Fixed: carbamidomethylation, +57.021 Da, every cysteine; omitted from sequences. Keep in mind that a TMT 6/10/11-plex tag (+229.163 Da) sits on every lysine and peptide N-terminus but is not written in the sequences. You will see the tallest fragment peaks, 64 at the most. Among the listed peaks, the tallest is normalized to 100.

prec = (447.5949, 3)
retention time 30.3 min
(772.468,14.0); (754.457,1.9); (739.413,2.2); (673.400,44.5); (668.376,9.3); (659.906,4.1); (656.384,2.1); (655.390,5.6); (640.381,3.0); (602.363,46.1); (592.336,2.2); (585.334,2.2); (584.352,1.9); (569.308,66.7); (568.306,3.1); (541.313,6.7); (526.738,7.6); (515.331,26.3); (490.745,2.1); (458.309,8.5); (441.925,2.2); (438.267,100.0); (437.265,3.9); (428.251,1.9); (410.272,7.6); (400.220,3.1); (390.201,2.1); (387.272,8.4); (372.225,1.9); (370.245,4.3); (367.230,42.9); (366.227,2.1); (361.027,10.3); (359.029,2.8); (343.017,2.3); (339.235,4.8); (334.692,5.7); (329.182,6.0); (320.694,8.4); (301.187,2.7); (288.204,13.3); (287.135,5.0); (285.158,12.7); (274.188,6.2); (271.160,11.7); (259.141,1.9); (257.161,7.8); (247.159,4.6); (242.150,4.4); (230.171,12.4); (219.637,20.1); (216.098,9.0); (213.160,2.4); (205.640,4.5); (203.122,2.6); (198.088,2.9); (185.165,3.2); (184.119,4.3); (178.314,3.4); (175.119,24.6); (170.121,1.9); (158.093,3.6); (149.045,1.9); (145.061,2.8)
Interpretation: HAMVASGALVR
Assignment confidence: 99%
Modified residues: only the fixed ones
Elemental formula: C55[13C]4H102N17[15N]O15S
Calculated monoisotopic mass: 1339.7597 Da
Intensity explained: 83%
Bonds covered: 10 of 10
Source protein: Gamma carbonic anhydrase 3, mitochondrial (GAMMACA3, Q94AU7)
Residues the ladder does not order: none
Peaks accounted for: 438.267 -> b2, 569.308 -> b3, 602.363 -> y6, 673.400 -> y7, 367.230 -> b1, 515.331 -> y5, 175.119 -> y1, 219.637 -> b2^2, 772.468 -> y8, 285.158 -> b3^2, 230.171 -> intact tag, 668.376 -> b4, 216.098 -> internal-ASG, 458.309 -> y4, 387.272 -> y3, 257.161 -> y2-NH3, 410.272 -> a2, 541.313 -> a3, 274.188 -> y2, 329.182 -> internal-SGAL, 334.692 -> b4^2, 655.390 -> y7-H2O, 287.135 -> internal-ASGA, 339.235 -> a1, 242.150 -> internal-GAL, 370.245 -> y3-NH3, 184.119 -> b1^2, 158.093 -> y1-NH3, 185.165 -> internal-LV-CO, 640.381 -> a4, 198.088 -> internal-ASG-H2O, 145.061 -> internal-SG, 213.160 -> internal-LV, 585.334 -> y6-NH3, 739.413 -> b5, 754.457 -> y8-H2O, 584.352 -> y6-H2O

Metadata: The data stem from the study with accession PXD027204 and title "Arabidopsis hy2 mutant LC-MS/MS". Sample organism: Arabidopsis thaliana. Experimental condition: strain: Col-4; material: seedlings; genotype: wild type; medium: half-strength Murashige and Skoog, 1% sucrose, agar; fraction: 5. Proteolytic enzyme: trypsin. The measurements used Orbitrap Fusion Lumos as the mass spectrometer and HCD for fragmentation.